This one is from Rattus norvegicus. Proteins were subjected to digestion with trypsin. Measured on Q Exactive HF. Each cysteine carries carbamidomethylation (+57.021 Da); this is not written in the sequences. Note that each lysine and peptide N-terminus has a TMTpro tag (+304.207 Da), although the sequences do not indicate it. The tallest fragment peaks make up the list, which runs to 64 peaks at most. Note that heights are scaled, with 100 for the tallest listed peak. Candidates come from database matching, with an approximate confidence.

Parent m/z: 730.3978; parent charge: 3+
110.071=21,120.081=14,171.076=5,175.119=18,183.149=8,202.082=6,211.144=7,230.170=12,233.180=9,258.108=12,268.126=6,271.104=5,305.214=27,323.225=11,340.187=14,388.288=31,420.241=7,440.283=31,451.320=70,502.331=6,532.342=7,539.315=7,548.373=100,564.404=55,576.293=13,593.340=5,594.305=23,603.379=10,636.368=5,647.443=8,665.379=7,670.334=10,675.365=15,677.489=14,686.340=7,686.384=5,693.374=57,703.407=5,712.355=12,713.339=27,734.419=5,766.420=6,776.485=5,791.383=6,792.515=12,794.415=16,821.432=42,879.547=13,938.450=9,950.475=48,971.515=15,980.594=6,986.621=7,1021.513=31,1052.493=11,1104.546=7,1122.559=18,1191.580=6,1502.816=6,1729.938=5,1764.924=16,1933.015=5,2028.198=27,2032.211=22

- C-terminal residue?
  K, that is, lysine.

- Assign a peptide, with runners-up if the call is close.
  DSSVQEATSTSDILK
Confidence: 99%

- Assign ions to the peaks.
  {"y1": 451.32, "y2": 564.40, "y3": 677.49, "y4": 792.52, "y5": 879.55, "y6": 980.59, "b1": 420.24, "b3": 594.31, "b4": 693.37, "b5": 821.43, "b6": 950.48, "b7": 1021.51, "b8": 1122.56, "b3-H2O": 576.29, "b4-H2O": 675.37, "b8-H2O": 1104.55, "b9-H2O": 1191.58, "a4": 665.38, "QE internal": 258.11, "intact tag": 305.21}

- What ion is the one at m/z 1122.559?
  Ion b8 is the peak at m/z 1122.559: the first 8 residues (DSSVQEAT), charge 1+.

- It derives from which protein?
  Serine and arginine repetitive matrix 1 (Srrm1, F7FND9), residues 232 to 246 (not unique: other genes encoding it, 1).